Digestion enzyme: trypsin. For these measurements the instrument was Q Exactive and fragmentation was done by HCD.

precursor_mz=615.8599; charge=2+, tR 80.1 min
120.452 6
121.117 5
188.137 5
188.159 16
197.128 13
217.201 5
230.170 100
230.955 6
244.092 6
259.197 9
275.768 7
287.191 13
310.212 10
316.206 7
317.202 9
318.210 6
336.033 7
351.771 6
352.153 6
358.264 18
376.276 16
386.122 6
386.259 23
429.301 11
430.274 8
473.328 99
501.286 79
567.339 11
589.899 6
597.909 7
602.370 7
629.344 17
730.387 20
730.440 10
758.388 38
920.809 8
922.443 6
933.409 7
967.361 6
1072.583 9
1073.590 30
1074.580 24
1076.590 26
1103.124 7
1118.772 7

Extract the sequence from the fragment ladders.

Given a precursor m/z of 615.8599 and a charge of 2+, the neutral mass equals 1229.705 Da.

Stepping through the y ions from the C-terminus, beginning from water plus a proton (19.018):
y1 376.276: +357.258 = K(+229.16)
y2 473.328: +97.052 = P
y3 602.370: +129.042 = E
From the final y ion to the whole peptide (MH+): 628.34 = an unassigned stretch

b series, reading in from the N-terminus, initial value a proton (1.007):
b1 287.191: +286.184 = G with the terminal +229.16
b2 386.259: +99.068 = V
b3 501.286: +115.027 = D
b4 629.344: +128.058 = Q
b5 758.388: +129.044 = E
End of the b ladder to MH+ - H2O: 454.31 = perhaps K(+229.16) + P (order unknown)

The spectrum matches (tmt)-GVDQEPK(tmt), whose calculated mass is 1229.702 Da.

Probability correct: 99%
Fragment assignments: 376.276 (y1); 473.328 (y2); 602.370 (y3); 287.191 (b1); 386.259 (b2); 501.286 (b3); 629.344 (b4); 758.388 (b5); 259.197 (a1); 358.264 (a2); 244.092 (int(DQ)); 230.170 (whole tag)